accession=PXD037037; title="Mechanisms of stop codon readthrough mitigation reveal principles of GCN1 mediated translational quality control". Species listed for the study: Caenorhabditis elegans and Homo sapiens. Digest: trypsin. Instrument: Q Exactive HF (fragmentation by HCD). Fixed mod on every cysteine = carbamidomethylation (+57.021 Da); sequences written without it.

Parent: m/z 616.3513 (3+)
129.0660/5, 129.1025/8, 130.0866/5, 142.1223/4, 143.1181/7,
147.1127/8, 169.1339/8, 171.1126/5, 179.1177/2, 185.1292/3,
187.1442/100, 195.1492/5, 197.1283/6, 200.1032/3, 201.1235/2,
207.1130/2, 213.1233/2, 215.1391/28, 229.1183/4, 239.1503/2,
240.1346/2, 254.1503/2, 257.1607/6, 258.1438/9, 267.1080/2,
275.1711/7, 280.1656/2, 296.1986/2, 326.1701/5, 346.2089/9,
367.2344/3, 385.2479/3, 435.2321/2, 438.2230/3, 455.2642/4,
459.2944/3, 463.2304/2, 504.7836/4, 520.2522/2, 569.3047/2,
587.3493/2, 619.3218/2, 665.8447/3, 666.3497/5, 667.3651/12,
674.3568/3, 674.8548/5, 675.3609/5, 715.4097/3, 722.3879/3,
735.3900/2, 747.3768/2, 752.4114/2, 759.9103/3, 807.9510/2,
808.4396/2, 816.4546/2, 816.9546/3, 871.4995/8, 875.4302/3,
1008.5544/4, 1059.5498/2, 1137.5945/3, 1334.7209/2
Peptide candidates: {"TIIGLP[+15.9949]VEHGVQQLAQK": 0.65, "another sequence or form": 0.35}
Fragment ions: 129.10 = y1-H2O | 130.09 = y1-NH3 | 143.12 = internal IG-CO | 147.11 = y1 | 171.11 = internal IG | 185.13 = internal LA | 187.14 = a2 | 197.13 = b2-H2O | 200.10 = internal AQ | 201.12 = internal VE-CO | 213.12 = internal P[+15.9949]V | 215.14 = b2 | 229.12 = internal VE | 257.16 = y2-H2O | 258.14 = y2-NH3 | 267.11 = internal EH | 275.17 = y2 | 346.21 = y3 | 367.23 = b4-H2O | 385.25 = b4 | 459.29 = y4 | 504.78 = y9 2+ | 569.30 = y10 2+ | 587.35 = y5 | 666.35 = y12-H2O 2+ | 675.36 = y12 2+ | 715.41 = y6 | 807.95 = y15-H2O 2+ | 808.44 = y15-NH3 2+ | 816.95 = y15 2+ | 871.50 = y8 | 1008.55 = y9 | 1137.59 = y10